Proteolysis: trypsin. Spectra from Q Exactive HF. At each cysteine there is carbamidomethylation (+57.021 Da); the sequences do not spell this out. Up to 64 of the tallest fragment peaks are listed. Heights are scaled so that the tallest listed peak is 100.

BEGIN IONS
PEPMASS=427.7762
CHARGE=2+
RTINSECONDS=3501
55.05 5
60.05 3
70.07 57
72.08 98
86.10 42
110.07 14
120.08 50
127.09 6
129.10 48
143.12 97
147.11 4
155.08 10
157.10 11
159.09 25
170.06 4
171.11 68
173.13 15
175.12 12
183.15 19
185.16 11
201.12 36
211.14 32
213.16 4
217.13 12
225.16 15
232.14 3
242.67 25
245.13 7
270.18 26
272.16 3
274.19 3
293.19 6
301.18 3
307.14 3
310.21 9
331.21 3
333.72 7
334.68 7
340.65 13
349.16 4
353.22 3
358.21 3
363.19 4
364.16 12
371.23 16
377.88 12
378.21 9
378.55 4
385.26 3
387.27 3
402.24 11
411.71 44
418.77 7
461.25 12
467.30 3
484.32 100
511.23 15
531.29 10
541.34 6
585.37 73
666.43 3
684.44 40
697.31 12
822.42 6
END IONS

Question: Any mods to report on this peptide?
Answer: None to report.

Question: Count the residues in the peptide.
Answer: Number of residues: 8.

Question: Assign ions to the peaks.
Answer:
y1 175.12
y2 274.19
y3 387.27
y4 484.32
y4²⁺ 242.67
y5 585.37
y5²⁺ 293.19
y6 684.44
b2 171.11
b3 270.18
b4 371.23
y4-NH3 467.30
y6-H2O 666.43
y6-H2O²⁺ 333.72
b4-H2O 353.22
a2 143.12
p-H2O²⁺ 418.77
internal-VT-CO 173.13
internal-PI-CO 183.15
internal-LV-CO 185.16
internal-VT 201.12
internal-PI 211.14
internal-LV 213.16
internal-PIV 310.21
imm. P 70.07
imm. V 72.08
imm. L/I 86.10

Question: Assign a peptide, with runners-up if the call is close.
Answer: GLVTPIVR
Confidence in the match: confident, 99%
Likely co-fragmented peptide: FPLVPGHEAVGR (3+), giving y2 232.14, b2 245.13, y3 331.21, b3 358.21, y4 402.24, y5 531.29, y8 822.42